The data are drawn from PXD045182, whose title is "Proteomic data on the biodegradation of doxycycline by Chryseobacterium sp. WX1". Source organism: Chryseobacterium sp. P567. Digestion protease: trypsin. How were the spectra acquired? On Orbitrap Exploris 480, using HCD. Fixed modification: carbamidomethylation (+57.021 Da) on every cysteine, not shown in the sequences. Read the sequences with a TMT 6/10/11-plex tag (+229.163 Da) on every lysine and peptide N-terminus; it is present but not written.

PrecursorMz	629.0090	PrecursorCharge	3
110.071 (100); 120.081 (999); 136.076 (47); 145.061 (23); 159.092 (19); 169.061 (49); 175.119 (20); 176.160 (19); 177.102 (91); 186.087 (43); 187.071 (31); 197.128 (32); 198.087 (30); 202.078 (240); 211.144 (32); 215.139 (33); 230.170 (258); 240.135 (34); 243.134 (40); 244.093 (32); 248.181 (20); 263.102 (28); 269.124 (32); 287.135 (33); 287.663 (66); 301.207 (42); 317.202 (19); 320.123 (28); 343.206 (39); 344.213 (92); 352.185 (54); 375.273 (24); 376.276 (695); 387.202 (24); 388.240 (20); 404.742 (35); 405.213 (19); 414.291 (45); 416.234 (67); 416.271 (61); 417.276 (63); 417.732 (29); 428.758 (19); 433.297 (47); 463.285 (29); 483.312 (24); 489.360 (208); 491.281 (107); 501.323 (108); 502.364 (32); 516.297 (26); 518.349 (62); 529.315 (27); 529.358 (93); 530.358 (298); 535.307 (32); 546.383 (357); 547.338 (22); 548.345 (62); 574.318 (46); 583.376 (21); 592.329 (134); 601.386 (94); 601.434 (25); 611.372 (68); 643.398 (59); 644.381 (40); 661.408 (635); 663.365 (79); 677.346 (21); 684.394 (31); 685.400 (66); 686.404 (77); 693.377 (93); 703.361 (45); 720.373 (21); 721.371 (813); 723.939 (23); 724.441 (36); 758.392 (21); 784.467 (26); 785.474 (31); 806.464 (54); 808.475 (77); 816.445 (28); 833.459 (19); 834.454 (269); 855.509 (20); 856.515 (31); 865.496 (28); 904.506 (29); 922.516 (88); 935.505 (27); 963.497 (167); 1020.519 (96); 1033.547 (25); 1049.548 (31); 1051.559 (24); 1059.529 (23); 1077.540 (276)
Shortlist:
* NFTEIEGGFN[+0.9840]GIK (near certain)
PTMs: deamidation on N10
Theoretical neutral mass: 1884.0035 Da
Cleavages seen: 12 of 12
Annotation:
120.081 F immonium
169.061 int(EG-H2O)
187.071 int(EG)
215.139 int(EI-CO)
230.170 whole tag
243.134 int(EI)
244.093 int(EGG)
263.102 int(FN[+0.9840])
320.123 int(GFN[+0.9840])
344.213 b1
376.276 y1
404.742 y5++
463.285 a2
489.360 y2
491.281 b2
529.358 y3-NH3
546.383 y3
574.318 b3-H2O
592.329 b3
643.398 y4-H2O
644.381 y4-NH3
661.408 y4
693.377 a4
703.361 b4-H2O
721.371 b4
806.464 a5
808.475 y5
816.445 b5-H2O
834.454 b5
865.496 y6
922.516 y7
935.505 a6
963.497 b6
1020.519 b7
1033.547 y8-H2O
1049.548 a8
1051.559 y8
1059.529 b8-H2O
1077.540 b8